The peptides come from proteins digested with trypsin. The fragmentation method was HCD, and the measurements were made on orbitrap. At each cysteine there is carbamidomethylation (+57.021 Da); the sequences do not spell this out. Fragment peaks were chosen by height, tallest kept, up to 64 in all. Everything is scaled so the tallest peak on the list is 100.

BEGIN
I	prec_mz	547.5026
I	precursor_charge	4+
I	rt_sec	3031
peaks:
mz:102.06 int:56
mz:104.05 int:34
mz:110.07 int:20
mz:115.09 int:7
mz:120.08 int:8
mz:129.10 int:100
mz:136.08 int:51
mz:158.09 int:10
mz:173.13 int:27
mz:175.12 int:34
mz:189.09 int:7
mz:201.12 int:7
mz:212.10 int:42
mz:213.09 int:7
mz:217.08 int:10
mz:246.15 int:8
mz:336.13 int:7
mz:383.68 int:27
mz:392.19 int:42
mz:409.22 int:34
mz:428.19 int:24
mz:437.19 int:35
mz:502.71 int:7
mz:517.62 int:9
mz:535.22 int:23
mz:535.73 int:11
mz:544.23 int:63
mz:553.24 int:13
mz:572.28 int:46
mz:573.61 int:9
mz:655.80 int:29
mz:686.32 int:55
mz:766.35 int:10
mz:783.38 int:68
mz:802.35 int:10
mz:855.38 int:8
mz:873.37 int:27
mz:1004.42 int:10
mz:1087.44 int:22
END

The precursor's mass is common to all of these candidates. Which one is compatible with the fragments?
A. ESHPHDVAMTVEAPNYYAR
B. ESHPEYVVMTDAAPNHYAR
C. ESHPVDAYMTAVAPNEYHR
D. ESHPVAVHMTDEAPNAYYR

Answer A: ESHPHDVAMTVEAPNYYAR.

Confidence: 99%
Assigned peaks: y(6)+ = 783.38, b(10)-H2O++ = 544.23, a(1)+ = 102.06, y(5)+ = 686.32, Y immonium = 136.08, y(4)+ = 572.28, y(6)++ = 392.19, int(PN) = 212.10, b(8)++ = 437.19, M immonium = 104.05, y(1)+ = 175.12, y(3)+ = 409.22, int(TV-CO) = 173.13, b(8)+ = 873.37, y(6)-NH3++ = 383.68, b(8)-H2O++ = 428.19, H immonium = 110.07, b(10)++ = 553.24, b(2)+ = 217.08, y(6)-NH3+ = 766.35, b(9)+ = 1004.42, b(7)+ = 802.35, y(1)-NH3+ = 158.09, y(2)+ = 246.15, b(8)-H2O+ = 855.38, b(3)-H2O+ = 336.13, a(2)+ = 189.09, b(9)++ = 502.71, int(TV) = 201.12